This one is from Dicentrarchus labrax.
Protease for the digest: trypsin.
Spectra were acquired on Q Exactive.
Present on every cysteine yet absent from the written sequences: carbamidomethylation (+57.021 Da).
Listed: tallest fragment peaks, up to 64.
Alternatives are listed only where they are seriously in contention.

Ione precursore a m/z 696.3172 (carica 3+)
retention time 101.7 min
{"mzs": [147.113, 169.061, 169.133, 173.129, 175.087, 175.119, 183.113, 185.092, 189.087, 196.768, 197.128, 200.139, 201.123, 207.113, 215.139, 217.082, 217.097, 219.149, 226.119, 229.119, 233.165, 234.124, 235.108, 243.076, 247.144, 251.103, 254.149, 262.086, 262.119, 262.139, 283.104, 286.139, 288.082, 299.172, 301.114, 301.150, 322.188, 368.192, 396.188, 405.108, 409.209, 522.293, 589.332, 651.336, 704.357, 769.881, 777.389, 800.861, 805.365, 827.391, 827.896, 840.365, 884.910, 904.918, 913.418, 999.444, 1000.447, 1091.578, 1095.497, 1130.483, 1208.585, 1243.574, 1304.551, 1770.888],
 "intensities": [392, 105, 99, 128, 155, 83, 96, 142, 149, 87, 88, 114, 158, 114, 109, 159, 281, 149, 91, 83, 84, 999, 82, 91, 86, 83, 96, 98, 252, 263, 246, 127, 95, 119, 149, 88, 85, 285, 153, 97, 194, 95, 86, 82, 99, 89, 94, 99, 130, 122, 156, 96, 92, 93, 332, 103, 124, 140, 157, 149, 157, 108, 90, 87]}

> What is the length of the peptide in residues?
The peptide is 17 residues long.

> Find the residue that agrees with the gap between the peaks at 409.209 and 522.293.
The observed gap, 113.084, agrees with the residue mass of leucine or isoleucine (L/I), 113.084.

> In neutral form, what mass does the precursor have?
2085.930 Da, found by subtracting 1.00728 from the m/z and multiplying the difference by 3.

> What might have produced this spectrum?
NFGDDMDDERLKELFDK - almost certain, 99%

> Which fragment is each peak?
y_1 = 147.113; y_2 = 262.139; y_3 = 409.209; y_4 = 522.293; y_5 = 651.336; y_9 2+ = 589.332; y_11 2+ = 704.357; y_12 2+ = 769.881; y_13 2+ = 827.391; y_14 2+ = 884.910; b_2 = 262.119; a_2 = 234.124; internal GDD = 288.082; y_13 2+ 13C = 827.896

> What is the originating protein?
Poly(A) binding protein, cytoplasmic 4 (inducible form) (A0A8C4DEQ2), residues 192 to 208.

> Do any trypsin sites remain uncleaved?
2 skipped, after R10 and K12.

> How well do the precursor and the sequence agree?
The calculated m/z comes out at 696.3177, for an error of -0.7 ppm.